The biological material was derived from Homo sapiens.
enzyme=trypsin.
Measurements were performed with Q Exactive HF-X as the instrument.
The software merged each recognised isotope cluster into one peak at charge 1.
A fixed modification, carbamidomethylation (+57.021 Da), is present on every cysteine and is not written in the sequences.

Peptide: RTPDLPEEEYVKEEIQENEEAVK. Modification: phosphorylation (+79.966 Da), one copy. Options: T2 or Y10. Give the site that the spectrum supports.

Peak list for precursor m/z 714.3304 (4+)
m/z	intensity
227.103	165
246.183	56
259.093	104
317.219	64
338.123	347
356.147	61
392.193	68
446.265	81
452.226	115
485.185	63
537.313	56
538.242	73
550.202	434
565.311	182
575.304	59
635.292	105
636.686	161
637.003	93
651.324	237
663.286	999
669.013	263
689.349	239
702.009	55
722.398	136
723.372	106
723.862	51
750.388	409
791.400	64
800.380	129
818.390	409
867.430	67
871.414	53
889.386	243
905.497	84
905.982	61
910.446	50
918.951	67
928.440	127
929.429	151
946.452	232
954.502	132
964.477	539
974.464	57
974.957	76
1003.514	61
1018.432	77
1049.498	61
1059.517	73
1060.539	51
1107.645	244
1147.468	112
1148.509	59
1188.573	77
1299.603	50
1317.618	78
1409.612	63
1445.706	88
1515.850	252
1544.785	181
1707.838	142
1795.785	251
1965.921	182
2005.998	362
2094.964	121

The peptide is RT(ph)PDLPEEEYVKEEIQENEEAVK; the site is T2. Ion(s) b(2) at 338.123, b(4) at 550.202 and b(5) at 663.286: match for T2, no match for Y10.

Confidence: secure
Ion assignments:
227.103: int. PE
246.183: y(2)
259.093: int. EE
317.219: y(3)
338.123: b(2)
356.147: int. PEE
446.265: y(4)
452.226: b(4)-H3PO4
550.202: b(4)
565.311: b(5)-H3PO4
575.304: y(5)
635.292: a(5)
663.286: b(5)
689.349: y(6)
723.372: y(12)^2+
791.400: b(7)-H3PO4
800.380: y(7)-H2O
818.390: y(7)
889.386: b(7)
910.446: y(15)-NH3^2+
918.951: y(15)^2+
928.440: y(8)-H2O
929.429: y(8)-NH3
946.452: y(8)
974.464: y(16)-H2O^2+
974.957: y(16)-NH3^2+
1018.432: b(8)
1049.498: b(9)-H3PO4
1059.517: y(9)
1147.468: b(9)
1188.573: y(10)
1299.603: y(11)-H2O
1317.618: y(11)
1409.612: b(11)
1445.706: y(12)
1544.785: y(13)
1707.838: y(14)
1795.785: b(14)
1965.921: y(16)
2094.964: y(17)